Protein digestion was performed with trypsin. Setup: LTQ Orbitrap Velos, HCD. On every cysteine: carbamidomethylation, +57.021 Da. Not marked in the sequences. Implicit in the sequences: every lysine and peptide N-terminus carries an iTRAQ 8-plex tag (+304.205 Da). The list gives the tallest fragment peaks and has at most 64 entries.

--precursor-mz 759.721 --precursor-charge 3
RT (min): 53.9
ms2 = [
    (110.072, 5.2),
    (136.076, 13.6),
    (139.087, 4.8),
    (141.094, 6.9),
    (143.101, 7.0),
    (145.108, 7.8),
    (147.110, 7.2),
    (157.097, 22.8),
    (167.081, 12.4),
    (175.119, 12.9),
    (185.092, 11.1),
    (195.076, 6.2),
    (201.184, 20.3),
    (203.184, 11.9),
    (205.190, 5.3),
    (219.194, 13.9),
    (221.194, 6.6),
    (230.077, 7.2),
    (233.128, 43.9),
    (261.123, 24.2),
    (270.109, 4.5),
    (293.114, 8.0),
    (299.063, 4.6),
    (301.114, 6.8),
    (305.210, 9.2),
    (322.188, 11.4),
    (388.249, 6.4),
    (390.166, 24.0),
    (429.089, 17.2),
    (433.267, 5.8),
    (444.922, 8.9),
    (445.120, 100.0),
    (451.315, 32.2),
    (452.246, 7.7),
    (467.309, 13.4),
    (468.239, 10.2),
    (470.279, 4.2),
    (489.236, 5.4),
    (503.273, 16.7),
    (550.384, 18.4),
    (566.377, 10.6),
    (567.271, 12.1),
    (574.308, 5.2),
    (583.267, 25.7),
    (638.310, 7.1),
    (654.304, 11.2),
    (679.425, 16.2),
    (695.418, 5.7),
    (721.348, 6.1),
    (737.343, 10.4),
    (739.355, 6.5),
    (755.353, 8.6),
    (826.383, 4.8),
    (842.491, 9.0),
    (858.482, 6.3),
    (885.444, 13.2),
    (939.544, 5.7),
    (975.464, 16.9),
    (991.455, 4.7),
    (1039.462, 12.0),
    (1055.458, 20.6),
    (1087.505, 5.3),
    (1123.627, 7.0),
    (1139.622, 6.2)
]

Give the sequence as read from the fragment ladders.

The precursor ion at m/z 759.721 carries charge 3+, so its neutral mass is 2276.141 Da.

y-ion ladder, read starting at the C-terminus, from H2O plus a proton (19.018):
y1 451.315: +432.297 = K(+304.21)
y2 550.384: +99.069 = V
y3 679.425: +129.041 = E
y4 842.491: +163.066 = Y
y5 939.544: +97.053 = P
y7 1123.627: +184.083 = a gap (could be P + S, in either order)
How far from the last y ion to MH+? 1153.52 = an unresolved gap

b series read N-terminus first; origin at a proton (1.007):
b1 468.239: +467.232 = M(+31.99) with the terminal +304.21
b2 583.267: +115.028 = D
b3 654.304: +71.037 = A
b4 755.353: +101.049 = T
b5 826.383: +71.030 = A
b7 1055.458: +229.075 = a gap (could be D + N, in either order)

Given the precursor mass, the b ion at 1055.458 and the y ion at 1123.627 break bonds that are 99.07 apart: V

Partial sequence: M[+31.9898]DATA(229.075 Da)V(184.083 Da)PYEVK.

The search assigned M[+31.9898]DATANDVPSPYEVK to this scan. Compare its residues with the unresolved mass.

ND accounts for the 229.075 gap (calc. 229.070).
PS accounts for the 184.083 gap (calc. 184.085).
Whole peptide: calculated 2276.146 Da, measured 2276.141.

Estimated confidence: strong, 90%
Matched peaks:
451.315: y1
550.384: y2
679.425: y3
842.491: y4
939.544: y5
470.279: y5++
1123.627: y7
468.239: b1
583.267: b2
654.304: b3
755.353: b4
826.383: b5
1055.458: b7
737.343: b4-H2O
301.114: int AND
390.166: int PYE
489.236: int PYEV
136.076: imm Y
305.210: cleaved tag